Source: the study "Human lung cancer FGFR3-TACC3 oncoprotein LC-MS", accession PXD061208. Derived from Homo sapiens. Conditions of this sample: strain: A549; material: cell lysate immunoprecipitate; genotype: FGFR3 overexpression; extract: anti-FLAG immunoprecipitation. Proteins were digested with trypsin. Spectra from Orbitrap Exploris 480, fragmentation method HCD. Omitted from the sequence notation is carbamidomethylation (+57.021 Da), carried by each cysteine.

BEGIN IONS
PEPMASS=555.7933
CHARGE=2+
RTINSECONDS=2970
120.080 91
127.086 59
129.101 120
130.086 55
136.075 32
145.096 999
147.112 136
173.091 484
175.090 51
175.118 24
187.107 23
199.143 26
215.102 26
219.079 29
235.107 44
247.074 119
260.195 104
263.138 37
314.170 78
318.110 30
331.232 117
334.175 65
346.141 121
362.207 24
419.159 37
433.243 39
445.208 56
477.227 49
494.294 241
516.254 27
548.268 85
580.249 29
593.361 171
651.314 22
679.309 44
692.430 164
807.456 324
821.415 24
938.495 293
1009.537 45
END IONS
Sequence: TAMDVVYALK
Reliability: 0.99
Other possibilities: -
Chemical formula: C50H83N11O15S
Calculated monoisotopic mass: 1109.5791 Da
Precursor error: -6.3 ppm
Backbone bonds with an ion: 9 of 9
Neutral mass: 1109.572 Da
Residues whose order the peaks leave open: none
Ion assignments:
129.10	y1-H2O
130.09	y1-NH3
136.08	imm Y
145.10	a2
147.11	y1
173.09	b2
187.11	DV-CO internal
199.14	VV internal
215.10	DV internal
219.08	MD-CO internal
235.11	YA internal
247.07	MD internal
260.20	y2
263.14	VY internal
314.17	DVV internal
318.11	AMD internal
331.23	y3
334.18	VYA internal
346.14	MDV internal
362.21	VVY internal
419.16	b4
433.24	VVYA internal
445.21	MDVV internal
494.29	y4
593.36	y5
692.43	y6
807.46	y7
938.50	y8
1009.54	y9